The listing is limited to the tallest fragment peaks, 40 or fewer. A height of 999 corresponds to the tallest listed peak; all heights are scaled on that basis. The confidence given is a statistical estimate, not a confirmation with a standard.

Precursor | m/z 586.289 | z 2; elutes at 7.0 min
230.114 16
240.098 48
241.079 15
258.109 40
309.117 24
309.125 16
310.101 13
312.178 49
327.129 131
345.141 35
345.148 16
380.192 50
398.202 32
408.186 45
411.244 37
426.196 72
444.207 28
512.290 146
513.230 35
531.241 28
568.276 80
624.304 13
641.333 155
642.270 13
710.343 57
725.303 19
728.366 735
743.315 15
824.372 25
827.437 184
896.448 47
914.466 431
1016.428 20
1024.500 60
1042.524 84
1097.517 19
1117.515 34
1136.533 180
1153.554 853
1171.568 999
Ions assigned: 230.114 is a2, 240.098 is b2-H2O, 241.079 is b2-NH3, 258.109 is b2, 312.178 is y2, 327.129 is b3-H2O, 345.141 is b3, 411.244 is y3, 426.196 is b4-H2O, 444.207 is b4, 512.290 is y4, 513.230 is b5-H2O, 531.241 is b5, 624.304 is y5-NH3, 641.333 is y5, 642.270 is b6-H2O, 728.366 is y6, 743.315 is b7-H2O, 827.437 is y7, 896.448 is y8-H2O, 914.466 is y8, 1024.500 is y9-H2O, 1042.524 is y9, 1171.568 is prec
Matches:
1. EQSVSETVHR, 0.99
PTMs: none | Chemical formula: C47H78N16O19 | Calculated monoisotopic mass: 1170.5629 Da | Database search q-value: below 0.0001 | Protein match: L-glutamate gamma-semialdehyde dehydrogenase (Amuc_2066, B2UPA5) | Position in protein: 1168-1177 | Organism: Akkermansia muciniphila | Residues whose order the peaks leave open: H9-R10

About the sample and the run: Organism: Akkermansia muciniphila ATCC BAA-835. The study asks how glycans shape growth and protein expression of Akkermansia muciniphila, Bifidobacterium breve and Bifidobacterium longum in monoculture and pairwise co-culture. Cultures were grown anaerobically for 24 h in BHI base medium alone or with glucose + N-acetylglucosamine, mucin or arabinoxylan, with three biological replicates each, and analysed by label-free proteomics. The peptides come from proteins digested with trypsin. Mass spectrometer used: timsTOF Pro.